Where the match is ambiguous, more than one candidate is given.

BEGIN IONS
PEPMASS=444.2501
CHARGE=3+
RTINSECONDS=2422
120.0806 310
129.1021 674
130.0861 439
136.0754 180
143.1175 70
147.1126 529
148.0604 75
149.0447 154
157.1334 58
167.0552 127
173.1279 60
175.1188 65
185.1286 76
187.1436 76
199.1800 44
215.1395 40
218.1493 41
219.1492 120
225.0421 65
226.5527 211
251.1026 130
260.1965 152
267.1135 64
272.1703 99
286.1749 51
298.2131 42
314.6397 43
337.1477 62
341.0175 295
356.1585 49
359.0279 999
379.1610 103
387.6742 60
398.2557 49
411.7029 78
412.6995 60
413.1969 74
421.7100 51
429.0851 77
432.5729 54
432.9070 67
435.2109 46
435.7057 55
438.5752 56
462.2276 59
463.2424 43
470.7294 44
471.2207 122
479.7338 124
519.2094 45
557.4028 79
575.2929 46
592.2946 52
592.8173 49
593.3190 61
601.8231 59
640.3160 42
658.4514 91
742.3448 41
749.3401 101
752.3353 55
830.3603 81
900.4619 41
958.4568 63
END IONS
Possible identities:
1. KDYEHTIALLK, probability 0.99
Elemental formula: C61H99N15O18; Precursor mass error: -0.6 ppm; Intensity explained: 44%; From protein: Peptidase family protein (Ferpe_1344, H9UD28); Position in protein: 317-327; Taxon: Fervidobacterium pennivorans; Measured neutral mass: 1329.728 Da; Residues whose order the peaks leave open: D2-E4, I7-A8
Fragment matches: y1-H2O (129.10) | y1-NH3 (130.09) | imm Y (136.08) | y1 (147.11) | y3^2 (187.14) | y2 (260.20) | int(TIA) (286.17) | int(IAL) (298.21) | b5^2 (337.15) | b6-NH3^2 (379.16) | b6^2 (387.67) | y7^2 (398.26) | b7-H2O^2 (435.21) | b7-NH3^2 (435.71) | p-NH3^3 (438.58) | b8-H2O^2 (470.73) | b8-NH3^2 (471.22) | b8^2 (479.73) | b4-NH3 (519.21) | y5 (557.40) | b10^2 (592.82) | b10^2 isotope (593.32) | y10^2 (601.82) | y6 (658.45) | b8 (958.46)

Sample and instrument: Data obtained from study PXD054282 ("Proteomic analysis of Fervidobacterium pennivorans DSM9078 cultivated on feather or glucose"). Source organism: Fervidobacterium pennivorans DSM 9078. Experimental condition: strain: DSM 9078; genome: CP003260. Digestion of the proteins employed trypsin. Data were collected on Orbitrap Exploris 480.